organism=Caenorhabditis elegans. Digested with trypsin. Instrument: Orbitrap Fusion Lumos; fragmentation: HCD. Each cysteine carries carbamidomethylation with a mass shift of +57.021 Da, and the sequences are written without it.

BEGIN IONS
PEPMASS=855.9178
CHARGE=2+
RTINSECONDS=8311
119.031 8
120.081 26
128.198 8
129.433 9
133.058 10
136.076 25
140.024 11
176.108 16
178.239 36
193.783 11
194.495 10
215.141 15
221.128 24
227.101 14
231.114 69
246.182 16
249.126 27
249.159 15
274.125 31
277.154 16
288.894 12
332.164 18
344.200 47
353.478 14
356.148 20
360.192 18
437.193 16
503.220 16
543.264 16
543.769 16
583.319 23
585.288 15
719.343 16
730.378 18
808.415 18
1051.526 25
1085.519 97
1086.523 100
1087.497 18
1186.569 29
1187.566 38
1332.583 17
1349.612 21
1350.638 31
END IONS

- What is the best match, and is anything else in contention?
  FTLYTPEEFSSYVK
Posterior probability: 0.99

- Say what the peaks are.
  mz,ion
246.182,y2 +VK
583.319,y5 +SSY
730.378,y6 +F
1085.519,y9 +PEE
543.264,y9 2+
1186.569,y10 +T
1349.612,y11 +Y
249.126,b2 +FT
1332.583,y11-NH3
231.114,b2-H2O
344.200,b3-H2O
221.128,a2
215.141,int. TL
249.159,int. LY-CO
277.154,int. LY
356.148,int. PEE
120.081,immonium F
136.076,immonium Y
543.769,y9 2+ iso1
1086.523,y9 iso1
1187.566,y10 iso1

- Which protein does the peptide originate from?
  Putative thiosulfate sulfurtransferase mpst-4 (mpst-4, P91247), residues 82 to 95; number of other genes with the same peptide: 1.

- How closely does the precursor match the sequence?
  By calculation the m/z is 855.9167, which means an error of +1.3 ppm.

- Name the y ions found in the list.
  y2, y5, y6, y9, y10 and y11.

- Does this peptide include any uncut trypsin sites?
  Missed sites: 0.